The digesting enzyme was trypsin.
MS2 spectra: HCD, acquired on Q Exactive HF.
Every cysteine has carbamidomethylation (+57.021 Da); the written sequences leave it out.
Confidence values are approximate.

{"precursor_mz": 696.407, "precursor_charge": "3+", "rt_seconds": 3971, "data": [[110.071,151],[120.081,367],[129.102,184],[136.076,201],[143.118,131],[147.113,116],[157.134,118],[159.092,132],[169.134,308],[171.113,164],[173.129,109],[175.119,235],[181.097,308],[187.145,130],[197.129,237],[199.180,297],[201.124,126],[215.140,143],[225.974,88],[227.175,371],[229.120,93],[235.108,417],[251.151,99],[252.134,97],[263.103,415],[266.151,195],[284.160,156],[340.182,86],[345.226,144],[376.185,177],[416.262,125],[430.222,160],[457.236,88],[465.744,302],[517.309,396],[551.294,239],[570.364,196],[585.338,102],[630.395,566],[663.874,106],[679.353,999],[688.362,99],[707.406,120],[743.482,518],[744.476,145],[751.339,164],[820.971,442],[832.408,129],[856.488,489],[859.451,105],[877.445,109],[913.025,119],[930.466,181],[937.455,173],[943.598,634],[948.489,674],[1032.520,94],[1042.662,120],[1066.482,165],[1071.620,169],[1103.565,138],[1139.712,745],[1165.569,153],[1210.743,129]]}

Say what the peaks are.
y1: 175.119
y3: 345.226
y4: 416.262
y5: 517.309
y6: 630.395
y7: 743.482
y9: 943.598
y10: 1042.662
y11: 1139.712
y11++: 570.364
y12: 1210.743
b2: 251.151
b5: 551.294
b6: 679.353
b6++: 340.182
b8: 877.445
b9: 948.489
b8-H2O: 859.451
b8-H2O++: 430.222
b9-H2O++: 465.744
int(GL-CO): 143.118
int(PV-CO): 169.134
int(GL): 171.113
int(SL-CO): 173.129
int(LT-CO): 187.145
int(PV): 197.129
int(LI-CO): 199.180
int(SL): 201.124
int(LT): 215.140
int(LI): 227.175
int(PVS-H2O): 266.151
int(PVS): 284.160
imm H: 110.071

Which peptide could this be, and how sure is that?
HLQTAQPTAPVSLILTAGLR
Confidence in the match: near certain

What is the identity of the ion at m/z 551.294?
m/z 551.294 represents b5, namely the first 5 residues (HLQTA), charge 1+.

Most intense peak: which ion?
m/z 679.353: b6, the first 6 residues (HLQTAQ), charge 1+.

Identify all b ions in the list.
b2, b5, b6, b8 and b9.